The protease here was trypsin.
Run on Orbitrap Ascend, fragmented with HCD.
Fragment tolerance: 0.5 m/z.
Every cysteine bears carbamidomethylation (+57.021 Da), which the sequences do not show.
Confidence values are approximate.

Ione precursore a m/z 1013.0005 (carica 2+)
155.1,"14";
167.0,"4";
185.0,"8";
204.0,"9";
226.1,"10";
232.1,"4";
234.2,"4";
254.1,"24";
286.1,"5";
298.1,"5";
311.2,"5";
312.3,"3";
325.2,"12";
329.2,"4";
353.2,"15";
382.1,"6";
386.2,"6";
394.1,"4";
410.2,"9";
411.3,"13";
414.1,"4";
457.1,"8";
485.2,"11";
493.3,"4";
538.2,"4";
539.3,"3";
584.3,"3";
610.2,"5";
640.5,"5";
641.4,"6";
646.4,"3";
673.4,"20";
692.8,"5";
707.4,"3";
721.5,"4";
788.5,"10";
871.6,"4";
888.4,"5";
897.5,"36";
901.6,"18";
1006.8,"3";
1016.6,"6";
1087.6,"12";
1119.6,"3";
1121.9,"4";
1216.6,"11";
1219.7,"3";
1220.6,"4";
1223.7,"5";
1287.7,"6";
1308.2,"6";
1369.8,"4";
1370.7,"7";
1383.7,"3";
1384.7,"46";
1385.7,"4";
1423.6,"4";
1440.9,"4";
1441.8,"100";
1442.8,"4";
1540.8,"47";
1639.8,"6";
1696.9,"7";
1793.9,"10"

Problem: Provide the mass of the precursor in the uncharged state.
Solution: By the relation M = (m/z − 1.00728) × 2, M is 2023.986 Da.

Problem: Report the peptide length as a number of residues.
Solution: Length: 19 residues.

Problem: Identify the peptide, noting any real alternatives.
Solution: CAPGVVGPAEADIDFDIIR[+10.0083], very high, 99%

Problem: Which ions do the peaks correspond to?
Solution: 185.0 = y1, 298.1 = y2, 411.3 = y3, 673.4 = y5, 788.5 = y6, 901.6 = y7, 1016.6 = y8, 1087.6 = y9, 1216.6 = y10, 1287.7 = y11, 1384.7 = y12, 692.8 = y12++, 1441.8 = y13, 1540.8 = y14, 1639.8 = y15, 1696.9 = y16, 1793.9 = y17, 897.5 = y17++, 232.1 = b2, 329.2 = b3, 386.2 = b4, 485.2 = b5, 584.3 = b6, 641.4 = b7, 1423.6 = y13-H2O, 311.2 = b3-H2O, 1219.7 = b13-H2O, 204.0 = a2, 1385.7 = y12 M+1, 1442.8 = y13 M+1

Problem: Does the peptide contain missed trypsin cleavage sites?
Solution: Count: 0.